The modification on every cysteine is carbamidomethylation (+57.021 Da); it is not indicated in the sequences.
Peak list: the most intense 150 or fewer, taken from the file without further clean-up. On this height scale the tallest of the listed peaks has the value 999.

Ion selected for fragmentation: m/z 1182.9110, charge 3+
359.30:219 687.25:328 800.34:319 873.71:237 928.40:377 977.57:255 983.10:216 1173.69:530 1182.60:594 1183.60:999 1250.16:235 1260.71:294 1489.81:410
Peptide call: (pyro)-ESGYMHIQCTKPDTVGSALNDSPVGLAAYILEK (35%)
Peak assignments:
m/z 977.57: y9
m/z 1173.69: y11
m/z 1489.81: y14
m/z 687.25: b6
m/z 800.34: b7
m/z 928.40: b8

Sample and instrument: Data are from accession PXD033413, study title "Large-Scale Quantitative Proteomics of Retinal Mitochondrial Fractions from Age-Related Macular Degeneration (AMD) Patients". The sample material stems from Homo sapiens. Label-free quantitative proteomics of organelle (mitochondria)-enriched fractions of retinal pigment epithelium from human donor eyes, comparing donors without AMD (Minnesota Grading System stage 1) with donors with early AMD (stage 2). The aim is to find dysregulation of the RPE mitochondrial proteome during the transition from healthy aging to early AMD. Sample conditions: material: retinal pigment epithelium, organelle-enriched fraction; clinical group: no AMD (Minnesota Grading System stage 1). Proteins were digested with trypsin. MS instrument: Orbitrap Fusion Lumos.